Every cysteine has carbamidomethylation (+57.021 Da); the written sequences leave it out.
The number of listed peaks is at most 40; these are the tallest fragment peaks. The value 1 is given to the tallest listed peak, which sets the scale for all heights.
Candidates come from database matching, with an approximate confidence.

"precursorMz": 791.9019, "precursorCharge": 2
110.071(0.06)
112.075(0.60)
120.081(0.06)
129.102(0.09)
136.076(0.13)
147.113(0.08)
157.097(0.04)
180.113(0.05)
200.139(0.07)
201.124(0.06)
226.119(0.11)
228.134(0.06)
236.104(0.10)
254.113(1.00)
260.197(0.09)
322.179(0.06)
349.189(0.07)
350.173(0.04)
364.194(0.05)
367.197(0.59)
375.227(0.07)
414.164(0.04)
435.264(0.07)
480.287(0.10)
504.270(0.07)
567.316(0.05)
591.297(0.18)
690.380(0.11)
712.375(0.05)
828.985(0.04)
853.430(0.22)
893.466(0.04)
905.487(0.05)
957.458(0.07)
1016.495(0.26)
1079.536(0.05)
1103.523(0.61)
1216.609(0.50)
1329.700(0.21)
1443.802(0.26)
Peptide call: [Acetyl]-PNIISYYVSEDLK
Conf.: 99%
Alternative assignments: n/a
PTMs: acetylation on the N-terminus
Matched intensity: 87%
Bond coverage: 11 of 12
Organism: Homo sapiens
Measured neutral mass: 1581.789 Da
Order taken from the database: P1-N2
What each peak is: y(1) = 147.113, y(2) = 260.197, y(3) = 375.227, y(4) = 504.270, y(5) = 591.297, y(6) = 690.380, y(7) = 853.430, y(8) = 1016.495, y(9) = 1103.523, y(10) = 1216.609, y(11) = 1329.700, b(2) = 254.113, b(3) = 367.197, b(4) = 480.287, b(5) = 567.316, b(9) = 1079.536, y(1)-H2O = 129.102, b(2)-H2O = 236.104, b(3)-H2O = 349.189, b(3)-NH3 = 350.173, b(6)-H2O = 712.375, a(1) = 112.075, a(2) = 226.119, int NI-CO = 200.139, int IS = 201.124, int NI = 228.134, int SYY = 414.164, immonium Y = 136.076

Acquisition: Organism of origin: Homo sapiens. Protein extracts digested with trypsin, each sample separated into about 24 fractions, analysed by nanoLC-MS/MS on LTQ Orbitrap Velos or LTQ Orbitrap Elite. Digestion: trypsin. Precursors were fragmented using HCD.